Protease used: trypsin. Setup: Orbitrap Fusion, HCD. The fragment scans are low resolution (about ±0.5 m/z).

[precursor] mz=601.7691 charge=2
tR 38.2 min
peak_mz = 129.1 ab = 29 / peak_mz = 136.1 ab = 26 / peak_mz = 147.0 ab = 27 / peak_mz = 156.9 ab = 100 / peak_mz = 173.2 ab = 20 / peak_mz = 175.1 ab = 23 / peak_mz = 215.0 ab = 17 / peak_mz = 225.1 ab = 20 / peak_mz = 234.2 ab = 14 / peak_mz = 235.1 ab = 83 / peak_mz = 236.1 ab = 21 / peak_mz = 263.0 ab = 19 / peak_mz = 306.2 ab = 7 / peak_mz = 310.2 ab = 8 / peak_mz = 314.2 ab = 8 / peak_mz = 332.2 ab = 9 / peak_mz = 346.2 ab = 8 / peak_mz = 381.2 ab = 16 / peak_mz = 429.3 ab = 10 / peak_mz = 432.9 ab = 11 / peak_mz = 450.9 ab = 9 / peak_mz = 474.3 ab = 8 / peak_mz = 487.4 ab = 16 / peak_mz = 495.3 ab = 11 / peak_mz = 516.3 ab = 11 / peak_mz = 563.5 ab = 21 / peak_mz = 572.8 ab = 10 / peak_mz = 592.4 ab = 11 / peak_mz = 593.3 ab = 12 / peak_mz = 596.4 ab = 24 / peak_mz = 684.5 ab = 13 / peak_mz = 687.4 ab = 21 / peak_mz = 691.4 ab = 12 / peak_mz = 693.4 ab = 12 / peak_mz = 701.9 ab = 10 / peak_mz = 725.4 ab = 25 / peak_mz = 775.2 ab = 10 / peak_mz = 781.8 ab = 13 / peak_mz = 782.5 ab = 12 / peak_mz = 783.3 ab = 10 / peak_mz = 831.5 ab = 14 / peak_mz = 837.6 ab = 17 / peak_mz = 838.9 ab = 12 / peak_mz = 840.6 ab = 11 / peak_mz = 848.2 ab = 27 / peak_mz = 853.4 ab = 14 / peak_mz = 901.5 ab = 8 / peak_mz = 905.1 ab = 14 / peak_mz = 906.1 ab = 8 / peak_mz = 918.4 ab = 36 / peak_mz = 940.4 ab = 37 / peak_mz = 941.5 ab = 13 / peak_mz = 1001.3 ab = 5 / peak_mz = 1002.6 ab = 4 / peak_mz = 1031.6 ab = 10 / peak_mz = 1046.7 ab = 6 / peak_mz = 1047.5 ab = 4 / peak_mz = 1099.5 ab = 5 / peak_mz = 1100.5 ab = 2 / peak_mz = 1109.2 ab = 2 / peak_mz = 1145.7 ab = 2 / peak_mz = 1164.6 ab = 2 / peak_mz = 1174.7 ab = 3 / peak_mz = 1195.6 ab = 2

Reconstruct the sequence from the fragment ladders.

A precursor at m/z 601.7691 with charge 2+ means a neutral mass of 1201.524 Da.

Starting from water plus a proton (19.018), the y series reads from the C-terminus:
y1 147.0: +128.0 = K/Q
y2 234.2: +87.2 = S
y3 381.2: +147.0 = F
y4 495.3: +114.1 = N
y5 596.4: +101.1 = T
y6 725.4: +129.0 = E
y7 853.4: +128.0 = K/Q
y8 940.4: +87.0 = S
Step from the final y ion to the whole peptide (MH+): 262.1 = possibly D + F, or D + M(+15.99), or M + M, or V + Y (order not shown)

Combined: <gap 262.1>S(K/Q)ETNFS(K/Q). These steps give only the mass of each gap.

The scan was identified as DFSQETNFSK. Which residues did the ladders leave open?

262.1 Da is DF, whose residues add up to 262.095.
Calculated mass 1201.525 Da; observed 1201.524 Da.

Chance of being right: 99%
Marked peaks:
mz,ion
129.1,y1-H2O
147.0,y1
234.2,y2
235.1,a2
263.0,b2
332.2,b3-H2O
381.2,y3
495.3,y4
596.4,y5
725.4,y6
853.4,y7
940.4,y8
941.5,y8 M+1